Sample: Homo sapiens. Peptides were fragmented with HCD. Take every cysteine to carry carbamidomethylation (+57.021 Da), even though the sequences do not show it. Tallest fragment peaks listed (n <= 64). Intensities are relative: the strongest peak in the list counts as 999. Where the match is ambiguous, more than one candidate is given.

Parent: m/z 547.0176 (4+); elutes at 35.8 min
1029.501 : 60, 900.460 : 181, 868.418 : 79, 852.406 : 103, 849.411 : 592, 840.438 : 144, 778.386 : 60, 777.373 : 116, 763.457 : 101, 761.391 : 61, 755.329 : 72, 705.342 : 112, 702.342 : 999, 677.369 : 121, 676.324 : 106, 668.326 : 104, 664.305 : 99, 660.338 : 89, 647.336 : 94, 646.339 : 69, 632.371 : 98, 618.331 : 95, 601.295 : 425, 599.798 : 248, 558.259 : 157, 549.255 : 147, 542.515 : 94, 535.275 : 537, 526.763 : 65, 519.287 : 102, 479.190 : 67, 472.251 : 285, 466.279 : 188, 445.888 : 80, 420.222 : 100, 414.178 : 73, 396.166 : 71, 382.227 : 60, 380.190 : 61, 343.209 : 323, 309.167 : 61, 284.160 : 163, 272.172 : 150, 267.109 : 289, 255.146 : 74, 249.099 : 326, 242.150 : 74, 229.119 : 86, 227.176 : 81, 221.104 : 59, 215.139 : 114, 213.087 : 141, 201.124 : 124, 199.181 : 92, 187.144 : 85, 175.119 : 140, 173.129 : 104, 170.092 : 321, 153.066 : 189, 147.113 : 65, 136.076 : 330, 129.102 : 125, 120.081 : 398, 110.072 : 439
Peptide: (ac)-QRPLGTYPDEHFTEEAPR
Est. probability: 0.90
Chemical formula: C96H141N27O32; Error: +8.1 ppm; Bonds covered: 9 of 17; Precursor neutral mass: 2184.041 Da; Order not fixed by the main ion series: Q1-Y7, P8-D9, E10-H11
Interpreted peaks:
mz,ion
702.342,y6
849.411,y7
110.072,immonium H
601.295,y5
120.081,immonium F
136.076,immonium Y
249.099,internal-EH-H2O
343.209,y3
267.109,internal-EH
472.251,y4
558.259,y9++
272.172,y2
549.255,y9-H2O++
840.438,b7-H2O
213.087,internal-PD
175.119,y1
677.369,b6-H2O
664.305,y11++
542.515,prec-H2O++++
255.146,y2-NH3
414.178,internal-EHF
396.166,internal-EHF-H2O
479.190,internal-PDEH
526.763,b9-H2O++
309.167,b2-H2O